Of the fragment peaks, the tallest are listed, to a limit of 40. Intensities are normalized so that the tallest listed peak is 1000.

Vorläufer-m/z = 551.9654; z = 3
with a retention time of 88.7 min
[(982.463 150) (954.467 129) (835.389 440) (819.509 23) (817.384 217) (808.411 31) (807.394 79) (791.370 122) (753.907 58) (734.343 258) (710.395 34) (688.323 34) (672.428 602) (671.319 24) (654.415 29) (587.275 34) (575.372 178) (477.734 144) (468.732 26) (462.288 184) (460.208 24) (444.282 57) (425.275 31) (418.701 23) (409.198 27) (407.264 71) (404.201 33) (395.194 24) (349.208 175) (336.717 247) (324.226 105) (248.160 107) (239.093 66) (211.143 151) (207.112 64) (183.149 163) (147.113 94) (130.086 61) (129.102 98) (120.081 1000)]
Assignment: FSLRDDTFPLLTTK
Conf.: near certain
Theoretical neutral mass: 1652.8774 Da; Backbone bonds with an ion: 10 of 13; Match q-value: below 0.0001; Source protein: Thymidylate synthase (CDC21, P06785); Precursor neutral mass: 1652.874 Da
Assigned peaks:
  147.113 y1
  248.160 y2
  349.208 y3
  462.288 y4
  575.372 y5
  672.428 y6
  336.717 y6²⁺
  710.395 y12²⁺
  753.907 y13²⁺
  734.343 b6
  835.389 b7
  982.463 b8
  129.102 y1-H2O
  130.086 y1-NH3
  444.282 y4-H2O
  654.415 y6-H2O
  817.384 b7-H2O
  409.198 b7-H2O²⁺
  207.112 a2
  807.394 a7
  954.467 a8
  183.149 internal-PL-CO
  211.143 internal-PL
  324.226 internal-PLL
  425.275 internal-PLLT
  120.081 imm F

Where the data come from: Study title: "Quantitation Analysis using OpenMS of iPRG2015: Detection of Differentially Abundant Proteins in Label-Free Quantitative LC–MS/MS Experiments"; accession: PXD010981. Derived from Saccharomyces cerevisiae. Yeast tryptic digest (200 ng) spiked with six protein digests; reduced, iodoacetamide-alkylated, trypsin digested; 110 min C18 nanoLC gradient on Easy-nLC 1000; Q Exactive DDA top-10 HCD, profile mode. The sample: strain: S288c (ATCC 204508); material: tryptic digest of whole cells with spiked-in protein digests; spike-in mixture: sample 1. The proteins underwent trypsin digestion. MS2 spectra: HCD, acquired on Q Exactive.